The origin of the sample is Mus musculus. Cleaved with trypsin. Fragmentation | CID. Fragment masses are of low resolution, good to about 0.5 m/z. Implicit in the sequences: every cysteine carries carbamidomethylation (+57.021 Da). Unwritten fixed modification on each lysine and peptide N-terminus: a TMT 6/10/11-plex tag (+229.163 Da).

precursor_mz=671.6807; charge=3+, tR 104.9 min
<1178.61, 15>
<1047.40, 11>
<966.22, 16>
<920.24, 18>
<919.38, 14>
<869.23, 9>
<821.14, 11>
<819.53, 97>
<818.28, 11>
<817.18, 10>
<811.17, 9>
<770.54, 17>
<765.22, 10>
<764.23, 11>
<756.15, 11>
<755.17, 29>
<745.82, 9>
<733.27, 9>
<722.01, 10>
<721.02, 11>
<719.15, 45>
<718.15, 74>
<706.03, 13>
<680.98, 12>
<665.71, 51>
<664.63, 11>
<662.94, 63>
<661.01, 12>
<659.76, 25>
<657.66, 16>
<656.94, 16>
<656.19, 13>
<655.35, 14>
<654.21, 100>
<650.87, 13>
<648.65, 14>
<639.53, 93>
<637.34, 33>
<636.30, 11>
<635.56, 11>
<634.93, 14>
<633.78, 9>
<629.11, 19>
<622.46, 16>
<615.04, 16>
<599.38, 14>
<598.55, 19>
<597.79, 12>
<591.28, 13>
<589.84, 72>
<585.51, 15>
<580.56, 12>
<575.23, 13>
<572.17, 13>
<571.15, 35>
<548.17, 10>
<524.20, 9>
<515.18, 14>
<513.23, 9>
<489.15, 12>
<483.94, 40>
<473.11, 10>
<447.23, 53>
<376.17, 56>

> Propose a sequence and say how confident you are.
FVDDLFETVFSTAHR [confident, 99%]

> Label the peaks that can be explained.
y4 at 483.94; y5 at 571.15; y6 at 718.15; y7 at 817.18; y9 at 1047.40; y9²⁺ at 524.20; y10²⁺ at 597.79; y11²⁺ at 654.21; b3 at 591.28; b4 at 706.03; b6 at 966.22; b7²⁺ at 548.17; b8²⁺ at 598.55; b8-H2O²⁺ at 589.84; precursor-H2O³⁺ at 665.71; y5 13C at 572.17; y6 13C at 719.15

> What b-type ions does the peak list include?
b3, b4, b6, b7 and b8.

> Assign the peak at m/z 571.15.
The signal at m/z 571.15 corresponds to y5, namely the last 5 residues (STAHR), charge 1+.

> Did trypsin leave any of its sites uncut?
No missed cleavages.